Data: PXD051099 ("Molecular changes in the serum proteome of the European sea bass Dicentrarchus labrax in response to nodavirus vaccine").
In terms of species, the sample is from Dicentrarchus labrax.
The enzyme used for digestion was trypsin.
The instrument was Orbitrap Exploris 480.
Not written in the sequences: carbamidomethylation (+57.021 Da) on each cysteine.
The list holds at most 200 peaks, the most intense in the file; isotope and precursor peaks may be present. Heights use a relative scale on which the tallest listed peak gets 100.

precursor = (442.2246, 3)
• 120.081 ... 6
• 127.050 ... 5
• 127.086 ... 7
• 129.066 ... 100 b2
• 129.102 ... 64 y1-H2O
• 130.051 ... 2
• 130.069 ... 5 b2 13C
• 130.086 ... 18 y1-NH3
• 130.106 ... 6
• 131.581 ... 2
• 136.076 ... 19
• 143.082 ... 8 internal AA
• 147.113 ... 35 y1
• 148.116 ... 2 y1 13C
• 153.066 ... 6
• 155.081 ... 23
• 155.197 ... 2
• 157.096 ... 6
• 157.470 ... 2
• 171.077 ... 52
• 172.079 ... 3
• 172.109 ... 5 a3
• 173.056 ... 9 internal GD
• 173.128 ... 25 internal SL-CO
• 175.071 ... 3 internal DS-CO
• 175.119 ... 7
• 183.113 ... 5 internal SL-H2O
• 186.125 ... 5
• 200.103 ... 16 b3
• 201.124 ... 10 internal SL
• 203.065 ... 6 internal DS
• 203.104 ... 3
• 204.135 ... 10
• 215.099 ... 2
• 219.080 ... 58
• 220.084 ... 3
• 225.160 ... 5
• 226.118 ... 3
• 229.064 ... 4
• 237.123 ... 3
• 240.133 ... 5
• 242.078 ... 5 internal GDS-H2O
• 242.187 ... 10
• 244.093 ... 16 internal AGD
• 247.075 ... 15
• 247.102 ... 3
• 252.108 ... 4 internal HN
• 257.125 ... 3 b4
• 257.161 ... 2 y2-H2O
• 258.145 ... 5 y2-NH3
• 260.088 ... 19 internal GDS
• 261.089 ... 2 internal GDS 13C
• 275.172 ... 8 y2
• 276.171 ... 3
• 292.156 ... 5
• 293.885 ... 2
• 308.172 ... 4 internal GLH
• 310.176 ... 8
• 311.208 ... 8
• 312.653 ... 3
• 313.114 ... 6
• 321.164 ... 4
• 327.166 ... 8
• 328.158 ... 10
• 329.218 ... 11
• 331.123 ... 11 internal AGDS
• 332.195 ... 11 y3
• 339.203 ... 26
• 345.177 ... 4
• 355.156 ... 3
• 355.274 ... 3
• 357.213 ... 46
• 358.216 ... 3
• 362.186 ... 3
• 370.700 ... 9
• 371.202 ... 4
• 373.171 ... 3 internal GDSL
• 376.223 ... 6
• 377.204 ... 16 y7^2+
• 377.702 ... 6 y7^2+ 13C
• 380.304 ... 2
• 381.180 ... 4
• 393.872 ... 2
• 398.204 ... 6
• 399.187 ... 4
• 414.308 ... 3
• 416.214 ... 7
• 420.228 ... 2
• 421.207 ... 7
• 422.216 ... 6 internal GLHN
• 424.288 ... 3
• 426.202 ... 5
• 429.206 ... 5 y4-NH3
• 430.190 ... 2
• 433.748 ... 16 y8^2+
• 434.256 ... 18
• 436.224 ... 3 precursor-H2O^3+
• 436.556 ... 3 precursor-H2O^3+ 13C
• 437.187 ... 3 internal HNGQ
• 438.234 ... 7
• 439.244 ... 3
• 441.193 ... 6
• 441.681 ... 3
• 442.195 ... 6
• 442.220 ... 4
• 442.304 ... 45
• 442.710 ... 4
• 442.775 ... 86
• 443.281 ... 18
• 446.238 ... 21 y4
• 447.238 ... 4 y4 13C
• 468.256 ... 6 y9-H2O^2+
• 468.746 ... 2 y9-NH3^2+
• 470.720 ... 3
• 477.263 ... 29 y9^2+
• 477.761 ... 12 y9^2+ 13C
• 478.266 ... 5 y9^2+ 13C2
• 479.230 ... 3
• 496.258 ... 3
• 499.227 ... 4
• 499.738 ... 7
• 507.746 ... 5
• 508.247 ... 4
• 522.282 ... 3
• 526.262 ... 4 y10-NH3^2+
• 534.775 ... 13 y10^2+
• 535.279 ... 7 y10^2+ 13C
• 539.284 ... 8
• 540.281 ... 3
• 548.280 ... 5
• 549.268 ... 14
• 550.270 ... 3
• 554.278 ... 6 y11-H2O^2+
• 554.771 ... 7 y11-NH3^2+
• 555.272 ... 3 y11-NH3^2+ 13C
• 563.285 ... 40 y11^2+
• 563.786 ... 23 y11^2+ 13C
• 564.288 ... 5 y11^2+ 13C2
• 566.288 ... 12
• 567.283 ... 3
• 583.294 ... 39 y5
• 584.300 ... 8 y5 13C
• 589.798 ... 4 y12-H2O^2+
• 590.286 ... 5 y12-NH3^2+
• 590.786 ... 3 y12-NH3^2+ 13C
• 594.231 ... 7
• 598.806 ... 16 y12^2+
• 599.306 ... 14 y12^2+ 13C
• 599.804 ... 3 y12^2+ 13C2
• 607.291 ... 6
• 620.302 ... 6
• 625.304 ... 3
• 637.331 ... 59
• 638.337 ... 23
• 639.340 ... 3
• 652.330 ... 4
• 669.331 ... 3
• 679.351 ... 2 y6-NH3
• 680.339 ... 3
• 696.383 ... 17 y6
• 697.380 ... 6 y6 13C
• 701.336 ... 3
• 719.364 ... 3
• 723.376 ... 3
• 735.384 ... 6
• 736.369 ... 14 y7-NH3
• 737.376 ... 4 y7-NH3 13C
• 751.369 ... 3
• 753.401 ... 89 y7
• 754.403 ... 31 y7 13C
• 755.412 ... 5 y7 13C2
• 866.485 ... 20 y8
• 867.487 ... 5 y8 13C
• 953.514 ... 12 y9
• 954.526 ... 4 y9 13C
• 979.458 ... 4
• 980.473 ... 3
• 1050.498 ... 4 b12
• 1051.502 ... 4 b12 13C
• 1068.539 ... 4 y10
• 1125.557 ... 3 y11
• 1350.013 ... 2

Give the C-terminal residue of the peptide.
K = lysine.

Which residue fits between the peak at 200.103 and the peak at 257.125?
The peaks are 57.022 apart, matching glycine (G) with residue mass 57.021.

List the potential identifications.
* GAAGDSLGLHNGQK (prob. 99%)

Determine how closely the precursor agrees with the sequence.
The computed m/z is 442.2250; the error is therefore -0.9 ppm.

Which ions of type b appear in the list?
b2, b3, b4 and b12.

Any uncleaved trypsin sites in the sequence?
No missed cleavages.

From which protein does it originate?
Fibrinogen C-terminal domain-containing protein (LOC127373807, A0A8C4H4H1), residues 154 to 167; the same sequence is also encoded elsewhere (other genes: 1).